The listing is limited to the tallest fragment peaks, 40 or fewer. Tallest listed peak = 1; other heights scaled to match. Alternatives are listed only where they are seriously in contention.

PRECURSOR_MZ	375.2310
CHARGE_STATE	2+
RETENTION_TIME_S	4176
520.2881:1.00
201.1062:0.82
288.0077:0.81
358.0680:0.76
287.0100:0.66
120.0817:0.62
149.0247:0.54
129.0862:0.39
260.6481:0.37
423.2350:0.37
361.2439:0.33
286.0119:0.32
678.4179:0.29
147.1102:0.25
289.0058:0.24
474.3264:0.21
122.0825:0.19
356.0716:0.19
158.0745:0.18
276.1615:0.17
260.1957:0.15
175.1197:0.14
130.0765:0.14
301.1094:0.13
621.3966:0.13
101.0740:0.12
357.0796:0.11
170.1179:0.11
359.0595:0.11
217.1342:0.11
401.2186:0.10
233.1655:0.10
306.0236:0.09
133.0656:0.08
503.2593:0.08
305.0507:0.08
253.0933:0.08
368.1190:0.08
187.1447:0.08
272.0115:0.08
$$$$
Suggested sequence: AGFITLK
ID confidence: 99%
Modifications: none; Monoisotopic mass: 748.4483 Da; Mass error: -1.2 ppm; Cleavages seen: 6 of 6; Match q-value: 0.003; Protein: Caltractin ICL1f (Icl1f, Q3SEK2); Residues: 129-135; Order not fixed by the main ion series: none
Annotation: 120.0817: Imm-F | 147.1102: y1 | 260.1957: y2 | 361.2439: y3 | 474.3264: y4 | 621.3966: y5 | 678.4179: y6

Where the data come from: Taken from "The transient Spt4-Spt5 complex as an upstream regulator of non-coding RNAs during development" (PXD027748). The sample was obtained from Paramecium tetraurelia. The study examines the role of the Spt4-Spt5 elongation complex in germline non-coding transcription during meiosis in Paramecium tetraurelia. Cells expressing 3xFLAG-tagged Spt4mB or Spt5m, and control cells, were harvested at the start of the sexual cycle, and anti-FLAG pull-downs were analysed by mass spectrometry to identify interacting proteins. Experimental condition: material: whole-cell extract; time: beginning of sexual cycle (meiosis); medium: WGP medium, then starved; extract: anti-FLAG immunoprecipitate. The sample was digested using trypsin. For these measurements the instrument was Q Exactive.